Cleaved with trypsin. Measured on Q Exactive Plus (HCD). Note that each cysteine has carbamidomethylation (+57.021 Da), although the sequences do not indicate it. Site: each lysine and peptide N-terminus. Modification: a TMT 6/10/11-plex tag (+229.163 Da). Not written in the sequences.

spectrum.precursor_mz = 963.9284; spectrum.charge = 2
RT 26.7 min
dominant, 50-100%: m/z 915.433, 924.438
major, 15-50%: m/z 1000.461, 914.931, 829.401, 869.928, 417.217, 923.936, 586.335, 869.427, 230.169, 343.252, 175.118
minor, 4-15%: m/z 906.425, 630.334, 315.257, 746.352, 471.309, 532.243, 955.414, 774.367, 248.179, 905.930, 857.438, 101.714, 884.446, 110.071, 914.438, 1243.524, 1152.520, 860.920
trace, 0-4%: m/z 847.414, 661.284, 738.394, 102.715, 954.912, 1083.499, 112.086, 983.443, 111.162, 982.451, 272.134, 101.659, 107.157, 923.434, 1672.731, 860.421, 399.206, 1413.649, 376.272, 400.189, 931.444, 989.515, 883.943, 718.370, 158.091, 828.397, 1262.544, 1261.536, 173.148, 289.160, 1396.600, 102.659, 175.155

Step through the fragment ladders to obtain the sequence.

The precursor, m/z 963.9284 with charge state 2+, has neutral mass 1925.842 Da.

The y ladder begins at 19.018 (water plus a proton) and is read from the C-terminus:
y1 175.118: +156.100 = R
y2 289.160: +114.042 = N
y3 417.217: +128.057 = Q
y4 532.243: +115.026 = D
y5 661.284: +129.041 = E
y6 774.367: +113.083 = L/I
y8 1000.461: +226.094 = a mass that would fit E + P
How far from the last y ion to MH+? 926.39 = residues not identified by this step

The b ladder begins at 1.007 (a proton) and is read from the N-terminus:
b1 343.252: +342.245 = L/I with the terminal +229.16
b2 471.309: +128.057 = Q
b3 586.335: +115.026 = D

Joining the ladders at b 586.335 and y 1000.461: 341.06 = residues not identified by this step

Combined: LQD<341.06><226.094>LEDQNR. These steps give only the mass of each gap. Leu and Ile weigh the same, so both are written L.

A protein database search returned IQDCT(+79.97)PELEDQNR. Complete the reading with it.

C(+57.02)T(+79.97) weighs 341.045, for the gap of 341.06.
PE weighs 226.095, for the gap of 226.094.
Total: 1925.839 Da calculated, 1925.842 Da from the precursor.

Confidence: very strong, 99%
Assignments: 112.086 -> immonium R-NH3 | 158.091 -> y1-NH3 | 175.118 -> y1 | 230.169 -> intact tag | 272.134 -> y2-NH3 | 289.160 -> y2 | 315.257 -> a1 | 343.252 -> b1 | 399.206 -> y3-H2O | 400.189 -> y3-NH3 | 417.217 -> y3 | 471.309 -> b2 | 532.243 -> y4 | 586.335 -> b3 | 661.284 -> y5 | 774.367 -> y6 | 829.401 -> b5-H3PO4 | 914.931 -> precursor-H3PO4²⁺ | 915.433 -> precursor-H3PO4²⁺ isotope | 954.912 -> precursor-H2O²⁺ | 955.414 -> precursor-NH3²⁺ | 982.451 -> y8-H2O | 983.443 -> y8-NH3 | 1000.461 -> y8 | 1083.499 -> y9-H3PO4 | 1243.524 -> y10-H3PO4